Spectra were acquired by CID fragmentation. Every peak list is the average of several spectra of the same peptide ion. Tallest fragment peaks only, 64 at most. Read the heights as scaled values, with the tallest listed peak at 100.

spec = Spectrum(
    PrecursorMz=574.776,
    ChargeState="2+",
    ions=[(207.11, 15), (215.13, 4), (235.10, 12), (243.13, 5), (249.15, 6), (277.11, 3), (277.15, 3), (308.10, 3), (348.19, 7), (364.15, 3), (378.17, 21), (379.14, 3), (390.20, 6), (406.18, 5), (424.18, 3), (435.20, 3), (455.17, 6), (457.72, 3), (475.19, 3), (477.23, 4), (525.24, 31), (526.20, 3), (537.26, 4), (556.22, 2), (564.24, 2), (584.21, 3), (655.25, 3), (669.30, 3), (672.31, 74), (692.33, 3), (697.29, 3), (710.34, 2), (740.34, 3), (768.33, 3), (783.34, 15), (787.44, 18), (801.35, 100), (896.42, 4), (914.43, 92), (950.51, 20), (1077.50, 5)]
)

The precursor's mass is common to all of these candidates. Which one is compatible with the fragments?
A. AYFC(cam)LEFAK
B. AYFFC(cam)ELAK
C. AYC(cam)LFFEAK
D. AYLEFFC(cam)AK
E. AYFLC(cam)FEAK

Candidate D. Matching the b and y ions to the spectrum gives 4 for A, 4 for B, 4 for C, 10 for D and 4 for E.

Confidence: high
Fragment ions:
801.35 → y6
914.43 → y7
672.31 → y5
525.24 → y4
378.17 → y3
207.11 → a2
783.34 → y6-H2O
235.10 → b2
348.19 → b3
390.20 → int(LEF)
455.17 → int(FFC(cam))
249.15 → int(YL-CO)
243.13 → int(LE)
406.18 → int(YLE)
1077.50 → y8
477.23 → b4
215.13 → int(LE-CO)
537.26 → int(LEFF)
896.42 → y7-H2O
424.18 → int(EFF)
277.11 → int(EF)
584.21 → int(EFFC(cam))
277.15 → int(YL)
526.20 → int(FFC(cam)A)
308.10 → int(FC(cam))
457.72 → y7^2
379.14 → int(FC(cam)A)